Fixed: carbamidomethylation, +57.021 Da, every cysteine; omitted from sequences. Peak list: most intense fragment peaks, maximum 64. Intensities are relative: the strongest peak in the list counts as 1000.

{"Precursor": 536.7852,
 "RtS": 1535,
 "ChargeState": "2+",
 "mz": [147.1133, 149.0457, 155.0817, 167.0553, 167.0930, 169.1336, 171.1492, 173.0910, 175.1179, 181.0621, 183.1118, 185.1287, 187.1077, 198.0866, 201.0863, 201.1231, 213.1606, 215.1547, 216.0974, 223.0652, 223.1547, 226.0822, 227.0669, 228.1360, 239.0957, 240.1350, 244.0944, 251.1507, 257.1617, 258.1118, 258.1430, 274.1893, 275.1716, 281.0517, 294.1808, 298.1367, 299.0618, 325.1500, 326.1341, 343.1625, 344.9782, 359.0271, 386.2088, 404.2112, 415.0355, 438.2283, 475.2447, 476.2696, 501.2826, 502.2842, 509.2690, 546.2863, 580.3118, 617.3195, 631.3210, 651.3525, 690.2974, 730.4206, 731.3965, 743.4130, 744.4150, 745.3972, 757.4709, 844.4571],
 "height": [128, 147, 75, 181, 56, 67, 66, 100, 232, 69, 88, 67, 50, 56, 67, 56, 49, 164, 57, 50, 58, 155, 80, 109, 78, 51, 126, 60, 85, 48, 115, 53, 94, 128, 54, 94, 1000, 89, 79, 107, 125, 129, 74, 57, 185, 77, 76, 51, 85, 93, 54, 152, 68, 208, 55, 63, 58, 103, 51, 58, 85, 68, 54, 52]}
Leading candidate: QDVLAAAEQK - 0.99
Modifications: none
Formula: C45H77N13O17
Calculated monoisotopic mass: 1071.5560 Da
Matched intensity: 31%
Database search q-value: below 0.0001
Protein's organism: Mycobacterium tuberculosis
Precursor neutral mass: 1071.556 Da
Residues the ladder does not order: Q1-D2
Fragment annotation: 147.1133 = y1; 216.0974 = a2; 226.0822 = b2-H2O; 227.0669 = b2-NH3; 244.0944 = b2; 257.1617 = y2-H2O; 258.1430 = y2-NH3; 275.1716 = y2; 325.1500 = b3-H2O; 326.1341 = b3-NH3; 343.1625 = b3; 386.2088 = y3-H2O; 404.2112 = y3; 438.2283 = b4-H2O; 475.2447 = y4; 509.2690 = b5-H2O; 546.2863 = y5; 580.3118 = b6-H2O; 617.3195 = y6; 651.3525 = b7-H2O; 730.4206 = y7

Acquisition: The biological material was derived from Mycobacterium tuberculosis. Proteogenomic and multi-omics characterisation of Mycobacterium tuberculosis strain RUS_B0, a representative of the Beijing B0/W148 cluster, compared with reference strain H37Rv. Label-free proteomics of cultured cells was combined with genome and RNA-seq data to find expression differences, correct gene start sites and identify new genes; the H37Rv proteome came from a separate dataset. Proteins were digested with trypsin. Source instrument: Q Exactive.